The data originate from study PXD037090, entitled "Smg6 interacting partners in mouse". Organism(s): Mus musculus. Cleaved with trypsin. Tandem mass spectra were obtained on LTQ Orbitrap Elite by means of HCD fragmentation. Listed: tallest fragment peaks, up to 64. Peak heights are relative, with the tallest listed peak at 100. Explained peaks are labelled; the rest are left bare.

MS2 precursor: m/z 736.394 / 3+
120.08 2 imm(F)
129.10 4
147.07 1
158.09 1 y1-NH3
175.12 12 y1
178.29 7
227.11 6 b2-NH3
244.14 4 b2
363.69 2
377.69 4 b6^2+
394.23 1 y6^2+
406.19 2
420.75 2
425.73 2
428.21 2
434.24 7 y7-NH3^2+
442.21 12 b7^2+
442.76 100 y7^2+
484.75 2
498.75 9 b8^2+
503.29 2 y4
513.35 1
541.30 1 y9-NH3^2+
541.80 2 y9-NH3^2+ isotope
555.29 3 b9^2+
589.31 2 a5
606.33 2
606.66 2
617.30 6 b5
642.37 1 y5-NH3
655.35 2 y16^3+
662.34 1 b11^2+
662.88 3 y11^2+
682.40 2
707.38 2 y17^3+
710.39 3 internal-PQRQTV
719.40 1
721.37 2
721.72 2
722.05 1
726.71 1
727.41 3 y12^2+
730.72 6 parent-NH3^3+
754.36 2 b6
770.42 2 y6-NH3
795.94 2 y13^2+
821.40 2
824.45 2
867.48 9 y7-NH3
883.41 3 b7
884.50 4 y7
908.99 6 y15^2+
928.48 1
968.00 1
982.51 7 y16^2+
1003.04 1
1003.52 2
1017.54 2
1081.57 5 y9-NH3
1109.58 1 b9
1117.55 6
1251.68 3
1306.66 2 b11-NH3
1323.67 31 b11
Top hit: SRFPEHELIVDPQRQTVR (confidence 0.99)
PTMs: none; Monoisotopic mass: 2206.1607 Da; Explained intensity: 82%; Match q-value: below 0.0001; Source protein: Hypoxia up-regulated protein 1 (Hyou1, Q9JKR6); Protein's organism: Mus musculus; Precursor neutral mass: 2206.160 Da